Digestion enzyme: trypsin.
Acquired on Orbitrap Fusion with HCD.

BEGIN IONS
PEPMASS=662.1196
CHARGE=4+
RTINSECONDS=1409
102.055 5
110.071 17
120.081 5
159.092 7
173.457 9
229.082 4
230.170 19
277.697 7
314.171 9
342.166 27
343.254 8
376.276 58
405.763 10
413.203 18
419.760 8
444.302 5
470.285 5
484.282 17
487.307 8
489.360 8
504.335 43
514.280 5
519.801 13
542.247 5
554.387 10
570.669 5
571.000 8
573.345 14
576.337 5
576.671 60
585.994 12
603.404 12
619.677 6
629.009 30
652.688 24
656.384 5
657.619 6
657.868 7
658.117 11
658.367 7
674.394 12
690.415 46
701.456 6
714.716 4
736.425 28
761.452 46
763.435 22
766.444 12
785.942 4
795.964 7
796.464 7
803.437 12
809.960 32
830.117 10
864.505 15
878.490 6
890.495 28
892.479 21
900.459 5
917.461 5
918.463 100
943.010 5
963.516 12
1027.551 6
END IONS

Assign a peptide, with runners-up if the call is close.
(tmt)-ITETEDPVK(tmt)FHEAWQK(tmt), 0.99

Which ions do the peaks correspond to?
102.06 imm(E), 110.07 imm(H), 120.08 imm(F), 159.09 imm(W), 230.17 whole tag, 343.25 b1, 376.28 y1, 444.30 b2, 487.31 y2-NH3, 504.34 y2, 514.28 y6²⁺, 554.39 PVK(tmt) internal, 573.35 b3, 576.67 y10³⁺, 585.99 b11³⁺, 629.01 b12³⁺, 652.69 b13³⁺, 656.38 b4-H2O, 657.62 parent-H2O⁴⁺, 657.87 parent-NH3⁴⁺, 658.12 parent-NH3⁴⁺+i, 658.37 parent-NH3⁴⁺+2i, 674.39 b4, 690.42 y3, 701.46 PVK(tmt)F internal, 714.72 b14³⁺, 736.43 b9²⁺, 761.45 y4, 766.44 y8²⁺, 803.44 b5, 809.96 b10²⁺, 864.51 y10²⁺, 878.49 b11²⁺, 890.50 y5, 900.46 b6-H2O, 918.46 b6, 943.01 b12²⁺, 1027.55 y6

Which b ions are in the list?
b1, b2, b3, b4, b5, b6, b9, b10, b11, b12, b13 and b14.

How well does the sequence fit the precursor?
Expected m/z 662.1190; deviation +0.9 ppm.

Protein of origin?
CTP synthase 2 (CTPS2, Q9NRF8), residues 345 to 360.

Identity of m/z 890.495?
At m/z 890.495: y5, corresponding to the last 5 residues (EAWQK), charge 1+.